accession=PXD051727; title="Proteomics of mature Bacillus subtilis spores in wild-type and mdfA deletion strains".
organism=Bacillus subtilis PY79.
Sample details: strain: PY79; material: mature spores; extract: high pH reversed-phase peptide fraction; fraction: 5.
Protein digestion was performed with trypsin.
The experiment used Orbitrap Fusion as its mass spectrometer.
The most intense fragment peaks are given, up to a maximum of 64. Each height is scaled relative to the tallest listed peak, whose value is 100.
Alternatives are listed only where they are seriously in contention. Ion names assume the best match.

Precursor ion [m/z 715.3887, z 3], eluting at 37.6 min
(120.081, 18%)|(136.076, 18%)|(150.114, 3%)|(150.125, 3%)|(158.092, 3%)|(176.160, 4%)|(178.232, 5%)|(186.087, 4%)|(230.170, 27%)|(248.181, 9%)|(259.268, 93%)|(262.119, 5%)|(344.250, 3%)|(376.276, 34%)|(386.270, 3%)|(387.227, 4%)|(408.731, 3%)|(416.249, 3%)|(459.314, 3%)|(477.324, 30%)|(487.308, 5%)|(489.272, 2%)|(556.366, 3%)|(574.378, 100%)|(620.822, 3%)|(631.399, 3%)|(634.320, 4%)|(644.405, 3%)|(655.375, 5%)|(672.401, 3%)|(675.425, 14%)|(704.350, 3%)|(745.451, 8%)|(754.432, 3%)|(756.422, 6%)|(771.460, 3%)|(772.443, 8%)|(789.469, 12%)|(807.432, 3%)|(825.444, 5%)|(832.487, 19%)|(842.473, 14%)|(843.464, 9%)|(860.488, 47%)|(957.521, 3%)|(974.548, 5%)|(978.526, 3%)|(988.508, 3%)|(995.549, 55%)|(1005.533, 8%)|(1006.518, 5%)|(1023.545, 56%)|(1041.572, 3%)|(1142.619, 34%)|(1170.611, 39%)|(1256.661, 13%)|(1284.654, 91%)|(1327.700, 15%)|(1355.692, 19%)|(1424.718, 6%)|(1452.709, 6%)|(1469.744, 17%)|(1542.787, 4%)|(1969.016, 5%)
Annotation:
* 376.276 = y1
* 477.324 = y2
* 574.378 = y3
* 675.425 = y4
* 789.469 = y5
* 974.548 = y7
* 386.270 = b1
* 672.401 = b4
* 387.227 = b5++
* 860.488 = b6
* 1023.545 = b7
* 1170.611 = b8
* 1284.654 = b9
* 1355.692 = b10
* 1469.744 = b11
* 459.314 = y2-H2O
* 556.366 = y3-H2O
* 771.460 = y5-H2O
* 772.443 = y5-NH3
* 957.521 = y7-NH3
* 655.375 = b4-NH3
* 756.422 = b5-NH3
* 842.473 = b6-H2O
* 1005.533 = b7-H2O
* 1006.518 = b7-NH3
* 634.320 = b9-NH3++
* 1452.709 = b11-NH3
* 644.405 = a4
* 832.487 = a6
* 995.549 = a7
* 1142.619 = a8
* 1256.661 = a9
* 1327.700 = a10
* 158.092 = int NA-CO
* 186.087 = int NA
* 262.119 = int FN
* 120.081 = immonium F
* 136.076 = immonium Y
* 230.170 = whole tag
Possible sequences: {"[TMT6plex]-RASQTSYFNANTPTK[TMT6plex]": "confident, 99%"}
Molecular formula: C88[13C]8H152N24[15N]2O29 | Calculated mass: 2143.1428 Da | Matched intensity: 79% | Backbone bonds with an ion: 12 of 14 | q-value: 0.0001 | From protein: Transcriptional regulatory protein ResD (resD, P35163) | Stretches of unproven order: A2-Q4